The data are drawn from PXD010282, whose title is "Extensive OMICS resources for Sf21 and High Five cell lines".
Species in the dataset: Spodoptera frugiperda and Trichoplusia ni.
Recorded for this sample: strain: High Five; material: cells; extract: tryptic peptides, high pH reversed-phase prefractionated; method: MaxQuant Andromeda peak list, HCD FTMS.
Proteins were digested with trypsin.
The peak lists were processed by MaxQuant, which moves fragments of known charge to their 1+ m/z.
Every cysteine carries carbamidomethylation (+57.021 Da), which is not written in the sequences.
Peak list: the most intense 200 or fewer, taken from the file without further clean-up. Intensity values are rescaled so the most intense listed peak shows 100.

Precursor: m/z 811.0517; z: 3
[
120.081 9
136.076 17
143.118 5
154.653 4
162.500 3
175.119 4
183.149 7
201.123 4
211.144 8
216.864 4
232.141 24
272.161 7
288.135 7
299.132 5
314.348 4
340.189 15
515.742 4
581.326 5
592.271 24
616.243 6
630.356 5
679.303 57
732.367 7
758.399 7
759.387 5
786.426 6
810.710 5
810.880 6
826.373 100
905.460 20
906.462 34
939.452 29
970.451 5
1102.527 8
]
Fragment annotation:
Imm-F	120.081
Imm-Y	136.076
a2	143.118
y1	175.119
internal IP-CO	183.149
internal IP	211.144
y2	232.141
internal PIE	340.189
b6	581.326
y6	592.271
y7	679.303
y8	826.373
y9	939.452
y10	1102.527
Leading candidate: GIPIEASFSPDSQYIFSGSTDGR
Reliability: probable
Alternatives: n/a
Mods: none | Precursor mass error: -0.3 ppm | Intensity explained: 68% | Order taken from the database: G1-A6, S7-Q13, G18-D21